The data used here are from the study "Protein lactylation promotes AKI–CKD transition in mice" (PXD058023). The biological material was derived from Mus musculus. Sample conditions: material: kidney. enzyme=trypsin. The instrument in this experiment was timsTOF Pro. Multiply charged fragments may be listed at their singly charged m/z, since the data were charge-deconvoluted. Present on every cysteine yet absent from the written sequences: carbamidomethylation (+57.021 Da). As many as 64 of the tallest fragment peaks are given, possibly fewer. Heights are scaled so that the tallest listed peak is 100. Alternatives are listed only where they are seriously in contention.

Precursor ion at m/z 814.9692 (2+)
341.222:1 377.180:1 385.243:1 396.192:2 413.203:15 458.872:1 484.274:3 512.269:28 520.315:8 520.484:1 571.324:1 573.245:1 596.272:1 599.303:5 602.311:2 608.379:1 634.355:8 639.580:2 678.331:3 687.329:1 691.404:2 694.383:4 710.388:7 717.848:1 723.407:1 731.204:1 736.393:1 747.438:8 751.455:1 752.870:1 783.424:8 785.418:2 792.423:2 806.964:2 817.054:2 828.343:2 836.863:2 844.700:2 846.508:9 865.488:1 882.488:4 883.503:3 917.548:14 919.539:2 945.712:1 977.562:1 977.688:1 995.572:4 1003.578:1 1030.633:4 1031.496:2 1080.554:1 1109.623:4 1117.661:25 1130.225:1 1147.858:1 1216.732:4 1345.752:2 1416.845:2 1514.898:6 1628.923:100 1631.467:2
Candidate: DPK(+72.02)VSLAVLNPYIK (0.75)
Peaks accounted for: 1628.92 prec, 512.27 b4, 1117.66 y10, 413.20 b3, 917.55 y8, 846.51 y7, 634.36 y5, 783.42 b7, 520.32 y4, 747.44 y6, 599.30 b5, 882.49 b8, 694.38 b6-H2O, 1216.73 y11, 995.57 b9, 1109.62 b10, 1030.63 y9, 484.27 a4, 1416.85 y12, 977.56 b9-H2O